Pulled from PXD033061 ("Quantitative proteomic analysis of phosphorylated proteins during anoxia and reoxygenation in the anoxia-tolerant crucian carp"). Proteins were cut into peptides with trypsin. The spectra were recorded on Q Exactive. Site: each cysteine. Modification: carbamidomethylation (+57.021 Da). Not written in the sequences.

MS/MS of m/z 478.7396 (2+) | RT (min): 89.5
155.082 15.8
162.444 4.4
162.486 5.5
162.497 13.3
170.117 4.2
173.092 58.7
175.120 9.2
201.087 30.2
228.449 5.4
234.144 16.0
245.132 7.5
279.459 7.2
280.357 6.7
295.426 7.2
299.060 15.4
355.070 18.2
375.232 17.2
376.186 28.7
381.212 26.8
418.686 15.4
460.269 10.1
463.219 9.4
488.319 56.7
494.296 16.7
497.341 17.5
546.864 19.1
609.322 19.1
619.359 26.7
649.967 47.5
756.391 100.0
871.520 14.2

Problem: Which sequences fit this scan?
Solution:
- AEFDLFSK - almost certain, 99%

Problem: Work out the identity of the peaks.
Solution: 173.092 (a2), 201.087 (b2), 234.144 (y2), 376.186 (int. FDL), 381.212 (y3), 463.219 (int. DLFS), 494.296 (y4), 609.322 (y5), 756.391 (y6)

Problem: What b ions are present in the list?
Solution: b2.

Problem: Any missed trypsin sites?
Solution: There are none.